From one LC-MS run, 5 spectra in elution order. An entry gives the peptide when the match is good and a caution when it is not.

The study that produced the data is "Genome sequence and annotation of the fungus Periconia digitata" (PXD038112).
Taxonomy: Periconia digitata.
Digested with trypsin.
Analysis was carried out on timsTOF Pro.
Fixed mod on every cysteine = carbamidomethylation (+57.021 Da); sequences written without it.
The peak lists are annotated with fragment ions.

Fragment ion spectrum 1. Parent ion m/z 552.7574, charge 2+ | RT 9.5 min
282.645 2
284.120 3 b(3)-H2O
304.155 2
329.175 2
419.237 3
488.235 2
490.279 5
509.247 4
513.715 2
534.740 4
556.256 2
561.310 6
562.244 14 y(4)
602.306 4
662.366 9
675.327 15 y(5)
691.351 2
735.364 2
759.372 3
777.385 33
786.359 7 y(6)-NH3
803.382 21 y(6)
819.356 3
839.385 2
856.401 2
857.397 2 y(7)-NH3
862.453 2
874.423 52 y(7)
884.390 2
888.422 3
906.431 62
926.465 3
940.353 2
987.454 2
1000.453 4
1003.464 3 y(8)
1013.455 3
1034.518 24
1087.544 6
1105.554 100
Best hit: TEAQIEEER
Confidence in the match: 0.99
Error: -8.4 ppm; Explained intensity: 28%; Bonds covered: 5 of 8
Probable second peptide in the scan: AKEDTAAIMR, 2+, precursor 553.28. Ions: y(4) at 490.279; y(6) at 662.366; y(7) at 777.385; y(8) at 906.431; y(9) at 1034.518

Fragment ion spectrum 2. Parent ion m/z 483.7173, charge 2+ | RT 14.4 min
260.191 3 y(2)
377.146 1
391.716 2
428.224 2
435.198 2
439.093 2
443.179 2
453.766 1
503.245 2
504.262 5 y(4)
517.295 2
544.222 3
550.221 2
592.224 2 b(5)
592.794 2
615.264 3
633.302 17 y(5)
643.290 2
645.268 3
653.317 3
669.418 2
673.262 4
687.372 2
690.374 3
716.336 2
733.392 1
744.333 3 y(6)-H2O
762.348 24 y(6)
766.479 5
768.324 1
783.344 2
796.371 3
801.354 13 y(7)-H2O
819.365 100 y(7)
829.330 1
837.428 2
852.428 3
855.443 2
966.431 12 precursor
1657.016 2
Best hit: FGEEEDLK
Confidence in the match: 0.99
Error: -14.6 ppm; Explained intensity: 73%; Bonds covered: 6 of 7

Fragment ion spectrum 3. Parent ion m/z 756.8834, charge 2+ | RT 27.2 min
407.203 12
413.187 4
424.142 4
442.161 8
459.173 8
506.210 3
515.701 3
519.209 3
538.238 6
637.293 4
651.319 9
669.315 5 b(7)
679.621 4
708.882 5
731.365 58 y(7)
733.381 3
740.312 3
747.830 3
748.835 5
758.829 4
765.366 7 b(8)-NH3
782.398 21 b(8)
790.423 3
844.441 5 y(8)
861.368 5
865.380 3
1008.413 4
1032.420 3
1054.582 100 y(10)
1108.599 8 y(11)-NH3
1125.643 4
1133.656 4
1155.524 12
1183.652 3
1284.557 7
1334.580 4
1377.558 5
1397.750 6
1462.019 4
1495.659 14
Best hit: SENGAPLIPSDSLGR
Confidence in the match: 0.90
Error: -3.8 ppm; Explained intensity: 54%; Bonds covered: 3 of 14

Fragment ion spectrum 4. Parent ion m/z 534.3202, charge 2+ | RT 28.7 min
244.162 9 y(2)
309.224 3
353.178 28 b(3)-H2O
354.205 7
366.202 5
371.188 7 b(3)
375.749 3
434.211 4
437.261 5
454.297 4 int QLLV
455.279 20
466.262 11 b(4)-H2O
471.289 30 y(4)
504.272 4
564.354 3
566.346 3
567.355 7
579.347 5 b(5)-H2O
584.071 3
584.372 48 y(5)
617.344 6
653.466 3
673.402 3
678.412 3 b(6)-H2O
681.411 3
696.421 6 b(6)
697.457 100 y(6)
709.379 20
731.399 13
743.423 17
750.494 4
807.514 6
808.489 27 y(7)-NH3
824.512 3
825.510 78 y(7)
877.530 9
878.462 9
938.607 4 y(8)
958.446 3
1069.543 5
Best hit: ELQLLVQPK
Confidence in the match: 0.99
Error: -12.0 ppm; Explained intensity: 68%; Bonds covered: 7 of 8

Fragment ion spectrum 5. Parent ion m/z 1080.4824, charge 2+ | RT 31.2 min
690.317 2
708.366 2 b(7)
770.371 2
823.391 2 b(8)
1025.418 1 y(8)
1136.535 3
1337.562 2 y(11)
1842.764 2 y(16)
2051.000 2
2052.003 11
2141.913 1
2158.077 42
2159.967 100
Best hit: GFIGYGIDPSQPYCAQACR
Confidence in the match: 0.60
Other possibilities: other (confidence 0.40)